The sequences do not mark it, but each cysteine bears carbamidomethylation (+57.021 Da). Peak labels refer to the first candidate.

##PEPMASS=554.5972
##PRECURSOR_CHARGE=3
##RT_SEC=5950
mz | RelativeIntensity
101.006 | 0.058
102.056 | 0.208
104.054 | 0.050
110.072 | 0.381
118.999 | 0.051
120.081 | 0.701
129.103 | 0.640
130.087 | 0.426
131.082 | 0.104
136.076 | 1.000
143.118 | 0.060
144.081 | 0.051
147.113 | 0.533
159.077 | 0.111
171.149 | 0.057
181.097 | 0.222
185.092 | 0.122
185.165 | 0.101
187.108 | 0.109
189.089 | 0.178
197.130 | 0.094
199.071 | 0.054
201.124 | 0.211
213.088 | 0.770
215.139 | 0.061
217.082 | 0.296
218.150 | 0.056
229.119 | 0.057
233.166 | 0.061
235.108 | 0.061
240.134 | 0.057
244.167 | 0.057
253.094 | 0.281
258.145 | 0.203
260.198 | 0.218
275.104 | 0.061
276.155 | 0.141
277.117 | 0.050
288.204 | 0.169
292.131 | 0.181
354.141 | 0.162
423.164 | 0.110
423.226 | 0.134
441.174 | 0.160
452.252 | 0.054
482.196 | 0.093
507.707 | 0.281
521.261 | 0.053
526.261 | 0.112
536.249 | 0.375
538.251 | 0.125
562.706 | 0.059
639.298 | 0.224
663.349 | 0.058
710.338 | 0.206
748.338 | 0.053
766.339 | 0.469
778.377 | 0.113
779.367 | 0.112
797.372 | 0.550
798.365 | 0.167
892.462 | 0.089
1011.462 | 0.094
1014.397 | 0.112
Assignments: 147.113 = y1, 276.155 = y2, 423.226 = y3, 538.251 = y4, 639.298 = y5, 710.338 = y6, 797.372 = y7, 1011.462 = y9, 253.094 = b2, 354.141 = b3, 441.174 = b4, 766.339 = b7, 129.103 = y1-H2O, 130.087 = y1-NH3, 258.145 = y2-H2O, 779.367 = y7-H2O, 423.164 = b4-H2O, 536.249 = b5-H2O, 131.082 = internal SA-CO, 159.077 = internal SA, 185.092 = internal PD-CO, 187.108 = internal VS, 189.089 = internal TS, 199.071 = internal DT-H2O, 201.124 = internal SL, 213.088 = internal PD, 217.082 = internal DT, 277.117 = internal FE, 102.056 = E immonium, 110.072 = H immonium, 120.081 = F immonium
Possible identities: {"HDTSLPDVSATDFEK": "99%"}
Modifications: none; Molecular formula: C71H108N18O28; Calculated mass: 1660.7580 Da; Protein: Ketohexokinase (KHK, P50053); Protein positions: 113-127; Neutral mass: 1660.770 Da; Residues the ladder does not order: H1-D2, L5-P6

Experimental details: Sample from Homo sapiens. Conditions of this sample: method: Q Exactive, LC-MS/MS. The spectra were recorded with HCD fragmentation.